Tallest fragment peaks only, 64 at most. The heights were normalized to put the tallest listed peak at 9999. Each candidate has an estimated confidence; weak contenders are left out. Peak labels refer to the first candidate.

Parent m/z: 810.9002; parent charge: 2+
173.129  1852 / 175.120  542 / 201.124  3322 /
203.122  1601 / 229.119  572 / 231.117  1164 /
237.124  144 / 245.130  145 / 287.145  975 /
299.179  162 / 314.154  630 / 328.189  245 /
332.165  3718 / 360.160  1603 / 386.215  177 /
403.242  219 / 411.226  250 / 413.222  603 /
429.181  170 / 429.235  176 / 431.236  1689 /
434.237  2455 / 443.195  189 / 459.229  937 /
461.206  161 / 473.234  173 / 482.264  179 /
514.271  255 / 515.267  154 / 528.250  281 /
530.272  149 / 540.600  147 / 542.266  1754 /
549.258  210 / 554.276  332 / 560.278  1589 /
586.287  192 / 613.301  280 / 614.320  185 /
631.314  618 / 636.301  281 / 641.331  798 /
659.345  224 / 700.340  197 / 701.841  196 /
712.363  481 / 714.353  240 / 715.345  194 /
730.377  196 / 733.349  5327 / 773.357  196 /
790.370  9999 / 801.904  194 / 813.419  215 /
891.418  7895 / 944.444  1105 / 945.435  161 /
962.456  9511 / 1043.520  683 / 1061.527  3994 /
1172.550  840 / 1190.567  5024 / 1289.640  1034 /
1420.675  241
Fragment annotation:
175.120 → y1 +R
434.237 → y4 +SAT
549.258 → y5 +D
636.301 → y6 +S
733.349 → y7 +P
790.370 → y8 +G
891.418 → y9 +T
962.456 → y10 +A
1061.527 → y11 +V
1190.567 → y12 +E
1289.640 → y13 +V
1420.675 → y14 +M
201.124 → b2 +SI
332.165 → b3 +M
431.236 → b4 +V
560.278 → b5 +E
659.345 → b6 +V
730.377 → b7 +A
715.345 → y7-H2O
944.444 → y10-H2O
945.435 → y10-NH3
1043.520 → y11-H2O
1172.550 → y12-H2O
701.841 → y14-H2O 2+
314.154 → b3-H2O
413.222 → b4-H2O
542.266 → b5-H2O
641.331 → b6-H2O
813.419 → b8-H2O
173.129 → a2
403.242 → a4
203.122 → int(MV-CO)
229.119 → int(VE)
231.117 → int(MV)
245.130 → int(IM)
328.189 → int(VEV)
360.160 → int(MVE)
459.229 → int(MVEV)
Possible peptides:
1. SIMVEVATGPSDSATR - high
PTMs: none; Elemental formula: C66H113N19O26S; Monoisotopic mass: 1619.7825 Da; Mass error: +2.1 ppm; Matched intensity: 92%; Bonds covered: 12 of 15; Neutral mass: 1619.786 Da; Residues whose order the peaks leave open: S1-I2, S13-T15

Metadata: The sample was obtained from Homo sapiens. MS2 fragmentation method: HCD.